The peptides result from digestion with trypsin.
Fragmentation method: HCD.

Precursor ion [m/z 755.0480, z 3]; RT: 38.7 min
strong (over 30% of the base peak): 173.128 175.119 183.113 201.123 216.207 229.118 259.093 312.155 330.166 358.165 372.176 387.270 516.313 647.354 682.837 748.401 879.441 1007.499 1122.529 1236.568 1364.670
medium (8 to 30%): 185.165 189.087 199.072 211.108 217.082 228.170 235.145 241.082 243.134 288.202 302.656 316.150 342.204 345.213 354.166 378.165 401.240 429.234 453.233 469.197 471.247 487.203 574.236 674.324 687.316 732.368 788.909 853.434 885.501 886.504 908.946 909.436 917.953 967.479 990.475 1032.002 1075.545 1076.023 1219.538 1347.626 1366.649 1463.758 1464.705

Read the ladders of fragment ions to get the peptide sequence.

The precursor ion at m/z 755.0480 carries charge 3+, so its neutral mass is 2262.122 Da.

Start at 19.018 (water plus a proton) and follow the y series from the C-terminus:
y1 175.119: +156.101 = R
y2 288.202: +113.083 = L/I
y3 387.270: +99.068 = V
y4 516.313: +129.043 = E
y5 647.354: +131.041 = M
y6 748.401: +101.047 = T
y7 879.441: +131.040 = M
y8 1007.499: +128.058 = Q
y9 1122.529: +115.030 = D
y10 1236.568: +114.039 = N
y11 1364.670: +128.102 = K
Mass difference, last y ion to MH+: 898.46 = a stretch of undetermined residues

b ladder, starting at 1.007 for a proton, read from the N-terminus:
b2 201.123: +200.116 = possibly L/I + S, or T + V (order not shown)
b3 330.166: +129.043 = E
b4 429.234: +99.068 = V
b6 687.316: +258.082 = tentatively E + E

Joining the ladders at b 687.316 and y 1364.670: 212.15 = possibly L/I + V (order not shown)

So far the sequence reads [gap 200.116]EV[gap 258.082][gap 212.15]KNDQMTMEVLR, with masses in place of the unread parts. Leu and Ile weigh the same, so both are written L.

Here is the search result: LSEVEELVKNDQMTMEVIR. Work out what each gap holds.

200.116 Da is LS, whose residues add up to 200.116.
258.082 Da is EE, whose residues add up to 258.085.
212.15 Da is LV, whose residues add up to 212.152.
Its calculated mass is 2262.124 Da, and the precursor gives 2262.122.

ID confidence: 0.99
Peak labels: y(1) at 175.119, y(2) at 288.202, y(3) at 387.270, y(4) at 516.313, y(5) at 647.354, y(6) at 748.401, y(7) at 879.441, y(8) at 1007.499, y(9) at 1122.529, y(10) at 1236.568, y(11) at 1364.670, y(11)^2 at 682.837, y(12)^2 at 732.368, y(13)^2 at 788.909, y(14)^2 at 853.434, y(15)^2 at 917.953, y(16)^2 at 967.479, y(17)^2 at 1032.002, b(2) at 201.123, b(3) at 330.166, b(4) at 429.234, b(6) at 687.316, y(8)-17 at 990.475, y(10)-17 at 1219.538, y(11)-17 at 1347.626, y(11)-17^2 at 674.324, y(15)-18^2 at 908.946, y(15)-17^2 at 909.436, b(2)-18 at 183.113, b(3)-18 at 312.155, a(2) at 173.128, a(4) at 401.240, internal SE-28 at 189.087, internal SE-18 at 199.072, internal EV-18 at 211.108, internal SE at 217.082, internal VK at 228.170, internal EV at 229.118, internal EE-18 at 241.082, internal EL at 243.134, internal EE at 259.093, internal SEV at 316.150, internal ELV at 342.204, internal EEL-18 at 354.166, internal EEL at 372.176, internal VEEL at 471.247, internal EVEE at 487.203